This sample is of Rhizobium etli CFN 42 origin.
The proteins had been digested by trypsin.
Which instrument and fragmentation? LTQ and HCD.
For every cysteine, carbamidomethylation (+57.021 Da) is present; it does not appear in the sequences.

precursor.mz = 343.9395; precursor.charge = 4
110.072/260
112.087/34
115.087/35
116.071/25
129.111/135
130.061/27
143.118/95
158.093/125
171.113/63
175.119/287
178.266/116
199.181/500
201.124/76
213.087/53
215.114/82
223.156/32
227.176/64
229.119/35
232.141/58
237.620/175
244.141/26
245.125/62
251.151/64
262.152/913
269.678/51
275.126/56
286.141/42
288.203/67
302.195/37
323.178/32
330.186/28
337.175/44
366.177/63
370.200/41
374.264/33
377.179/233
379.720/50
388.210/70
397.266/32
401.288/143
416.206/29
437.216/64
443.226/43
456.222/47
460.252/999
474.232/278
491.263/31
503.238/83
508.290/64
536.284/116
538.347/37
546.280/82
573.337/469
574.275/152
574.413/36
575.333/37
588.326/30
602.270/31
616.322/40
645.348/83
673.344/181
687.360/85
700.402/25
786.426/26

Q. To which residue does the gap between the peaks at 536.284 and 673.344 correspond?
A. The spacing of 137.060 matches histidine (H), whose residue mass is 137.059.

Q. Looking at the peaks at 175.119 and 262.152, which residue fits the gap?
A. The step is 87.033; serine (S) has residue mass 87.032 and matches it.

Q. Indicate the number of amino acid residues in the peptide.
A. It contains 12 residues.

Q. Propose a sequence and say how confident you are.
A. VADIHHLLPDSR
P(correct): 0.99

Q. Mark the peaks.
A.
| m/z | ion |
|---|---|
| 110.07 | imm(H) |
| 112.09 | imm(R-17) |
| 143.12 | a2 |
| 158.09 | y1-17 |
| 171.11 | b2 |
| 175.12 | y1 |
| 199.18 | internal LL-28 |
| 201.12 | internal DI-28 |
| 213.09 | internal PD |
| 223.16 | internal IH-28 |
| 227.18 | internal LL |
| 229.12 | internal DI |
| 237.62 | y4^2+ |
| 244.14 | y2-18 |
| 245.13 | y2-17 |
| 251.15 | internal IH |
| 262.15 | y2 |
| 275.13 | internal HH |
| 286.14 | b3 |
| 337.18 | b6^2+ |
| 366.18 | internal DIH |
| 377.18 | y3 |
| 388.21 | internal IHH |
| 437.22 | internal ADIH |
| 456.22 | y4-18 |
| 474.23 | y4 |
| 503.24 | internal DIHH |
| 508.29 | a5 |
| 536.28 | b5 |
| 645.35 | a6 |
| 673.34 | b6 |
| 700.40 | y6 |
| 786.43 | b7 |

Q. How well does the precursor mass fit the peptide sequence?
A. The calculated m/z comes out at 343.9388, for an error of +2.2 ppm.